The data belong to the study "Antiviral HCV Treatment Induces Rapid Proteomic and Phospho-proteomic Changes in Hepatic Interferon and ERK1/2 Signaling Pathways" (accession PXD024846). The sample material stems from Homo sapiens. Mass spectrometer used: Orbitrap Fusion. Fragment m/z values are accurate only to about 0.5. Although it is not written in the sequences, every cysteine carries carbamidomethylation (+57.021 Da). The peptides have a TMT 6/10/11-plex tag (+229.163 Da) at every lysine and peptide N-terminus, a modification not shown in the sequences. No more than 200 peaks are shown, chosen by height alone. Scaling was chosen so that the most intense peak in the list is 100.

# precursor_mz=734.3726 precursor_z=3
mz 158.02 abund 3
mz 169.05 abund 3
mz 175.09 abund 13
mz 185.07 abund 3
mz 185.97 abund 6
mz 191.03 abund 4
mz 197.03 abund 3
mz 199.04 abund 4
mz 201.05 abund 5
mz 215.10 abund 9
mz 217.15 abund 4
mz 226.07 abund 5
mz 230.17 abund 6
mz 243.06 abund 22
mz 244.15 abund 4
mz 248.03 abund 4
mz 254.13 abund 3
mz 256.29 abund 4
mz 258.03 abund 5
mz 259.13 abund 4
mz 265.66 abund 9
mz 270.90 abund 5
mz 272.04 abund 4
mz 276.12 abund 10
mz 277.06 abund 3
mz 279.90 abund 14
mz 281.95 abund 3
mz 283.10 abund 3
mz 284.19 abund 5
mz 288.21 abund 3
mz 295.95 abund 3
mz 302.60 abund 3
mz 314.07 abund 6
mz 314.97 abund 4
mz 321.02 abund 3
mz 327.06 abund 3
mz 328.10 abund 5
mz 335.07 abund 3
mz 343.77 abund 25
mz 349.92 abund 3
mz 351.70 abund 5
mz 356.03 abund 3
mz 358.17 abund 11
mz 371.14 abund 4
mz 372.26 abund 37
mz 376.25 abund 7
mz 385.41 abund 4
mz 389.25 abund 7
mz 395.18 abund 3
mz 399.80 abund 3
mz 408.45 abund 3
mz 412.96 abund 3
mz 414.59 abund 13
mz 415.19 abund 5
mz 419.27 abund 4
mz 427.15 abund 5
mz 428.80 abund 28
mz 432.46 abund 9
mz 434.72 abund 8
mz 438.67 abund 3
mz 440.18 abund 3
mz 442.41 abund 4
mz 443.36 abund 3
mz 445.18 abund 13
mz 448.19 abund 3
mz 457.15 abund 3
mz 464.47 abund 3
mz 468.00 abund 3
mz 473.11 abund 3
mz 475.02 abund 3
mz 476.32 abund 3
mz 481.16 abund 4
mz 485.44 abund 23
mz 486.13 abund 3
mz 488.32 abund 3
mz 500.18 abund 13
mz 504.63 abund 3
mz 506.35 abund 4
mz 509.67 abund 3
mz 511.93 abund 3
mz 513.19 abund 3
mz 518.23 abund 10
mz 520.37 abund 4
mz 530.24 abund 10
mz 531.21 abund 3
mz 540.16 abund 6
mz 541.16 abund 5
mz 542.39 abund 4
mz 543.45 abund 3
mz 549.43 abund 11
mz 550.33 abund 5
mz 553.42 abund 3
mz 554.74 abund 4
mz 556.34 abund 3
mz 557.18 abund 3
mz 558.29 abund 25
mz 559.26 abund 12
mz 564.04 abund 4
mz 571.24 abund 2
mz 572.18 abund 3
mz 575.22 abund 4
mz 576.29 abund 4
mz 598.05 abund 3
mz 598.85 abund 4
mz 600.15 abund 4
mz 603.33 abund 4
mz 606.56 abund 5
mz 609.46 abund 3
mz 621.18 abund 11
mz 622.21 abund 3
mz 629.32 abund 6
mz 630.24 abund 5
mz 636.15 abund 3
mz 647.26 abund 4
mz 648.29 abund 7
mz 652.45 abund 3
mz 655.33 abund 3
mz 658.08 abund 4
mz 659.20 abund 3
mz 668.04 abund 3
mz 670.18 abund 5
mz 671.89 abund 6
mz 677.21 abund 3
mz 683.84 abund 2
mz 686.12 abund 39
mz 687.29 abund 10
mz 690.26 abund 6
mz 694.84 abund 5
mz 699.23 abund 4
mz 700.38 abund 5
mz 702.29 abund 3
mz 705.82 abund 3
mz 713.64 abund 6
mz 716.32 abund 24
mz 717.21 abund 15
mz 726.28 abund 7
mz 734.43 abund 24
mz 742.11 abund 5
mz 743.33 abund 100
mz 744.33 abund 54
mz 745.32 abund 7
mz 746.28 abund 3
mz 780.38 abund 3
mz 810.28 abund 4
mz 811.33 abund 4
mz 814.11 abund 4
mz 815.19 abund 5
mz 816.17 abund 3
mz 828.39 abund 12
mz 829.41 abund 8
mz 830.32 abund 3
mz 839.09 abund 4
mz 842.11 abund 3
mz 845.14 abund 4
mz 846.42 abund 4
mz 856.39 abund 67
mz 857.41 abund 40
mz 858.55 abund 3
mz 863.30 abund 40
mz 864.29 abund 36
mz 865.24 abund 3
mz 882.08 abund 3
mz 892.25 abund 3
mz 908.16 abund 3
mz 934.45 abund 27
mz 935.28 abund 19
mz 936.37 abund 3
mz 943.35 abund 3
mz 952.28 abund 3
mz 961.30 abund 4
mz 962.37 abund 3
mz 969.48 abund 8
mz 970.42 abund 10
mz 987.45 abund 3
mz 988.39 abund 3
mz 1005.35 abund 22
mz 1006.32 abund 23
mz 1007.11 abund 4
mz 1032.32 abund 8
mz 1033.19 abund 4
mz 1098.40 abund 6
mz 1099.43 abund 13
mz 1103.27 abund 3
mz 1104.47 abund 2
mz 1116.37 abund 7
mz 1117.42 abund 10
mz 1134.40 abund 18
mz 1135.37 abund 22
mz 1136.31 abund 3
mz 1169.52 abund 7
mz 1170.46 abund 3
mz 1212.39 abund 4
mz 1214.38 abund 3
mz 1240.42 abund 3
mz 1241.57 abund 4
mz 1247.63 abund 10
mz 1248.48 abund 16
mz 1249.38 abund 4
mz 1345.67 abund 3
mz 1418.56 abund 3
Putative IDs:
1) QSIQGILEAAFS(ph)EELTR (0.98)
PTMs: phosphorylation on S12 | Chemical formula: C90[13C]4H155N23[15N]O34P | Theoretical neutral mass: 2200.0980 Da | Precursor mass error: -0.9 ppm | Backbone bonds with an ion: 14 of 16 | Organism: Homo sapiens | Order taken from the database: E8-A9, F11-S12
Interpreted peaks: y1+ 175.09 | y2+ 276.12 | b4++ 343.77 | b1+ 358.17 | b5++ or y3-NH3+ 372.26 | y3+ 389.25 | b6++ 428.80 | b2+ 445.18 | b7++ 485.44 | y4-H2O+ 500.18 | y4+ 518.23 | a3+ 530.24 | b3+ 558.29 | b3+ isotope 559.26 | b10++ 621.18 | y5+ 647.26 | b4+ 686.12 | b4+ isotope 687.29 | y6-H3PO4+ 716.32 | b5+ 743.33 | b5+ isotope 744.33 | a6+ 828.39 | b6+ 856.39 | b6+ isotope 857.41 | y7-H3PO4+ 863.30 | y8-H3PO4+ 934.45 | y8-H3PO4+ isotope 935.28 | y7+ 961.30 | y7+ isotope 962.37 | b7+ 969.48 | y8+ 1032.32 | y8+ isotope 1033.19 | y10-H3PO4+ 1134.40 | b9+ 1169.52 | b9+ isotope 1170.46 | y11-H3PO4+ 1247.63